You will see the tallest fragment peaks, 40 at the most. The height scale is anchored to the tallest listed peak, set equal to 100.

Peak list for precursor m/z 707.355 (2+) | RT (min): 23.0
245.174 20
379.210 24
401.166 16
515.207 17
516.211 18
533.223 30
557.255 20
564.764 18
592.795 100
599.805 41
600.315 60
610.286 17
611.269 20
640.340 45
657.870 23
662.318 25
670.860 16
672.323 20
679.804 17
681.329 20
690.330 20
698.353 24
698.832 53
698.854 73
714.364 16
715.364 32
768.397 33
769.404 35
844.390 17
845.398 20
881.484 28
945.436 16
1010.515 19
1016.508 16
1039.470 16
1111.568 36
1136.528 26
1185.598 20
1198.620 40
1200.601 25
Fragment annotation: {"int. LQH": 379.210, "b5-18": 515.207, "b5": 533.223, "y10(2+)": 599.805, "y5": 640.340, "p-18(2+)": 698.353, "p-17(2+)": 698.832, "y6": 768.397, "y7": 881.484, "y8": 1010.515, "b9": 1039.470, "y9": 1111.568, "y10": 1198.620}
Leading candidate: TNSTELQHQLDK
Estimated confidence: 99%
Could also be: none close
Modified residues: none | Molecular formula: C58H96N18O23 | Calculated mass: 1412.6896 Da | Intensity explained: 36% | Bond coverage: 7 of 11 | Species: Homo sapiens

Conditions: Derived from Homo sapiens. The sample: material: cerebral cortex; clinical group: chronic traumatic encephalopathy; extract: sarkosyl-insoluble fraction. The proteins had been digested by trypsin. Note that the instrument was timsTOF Pro.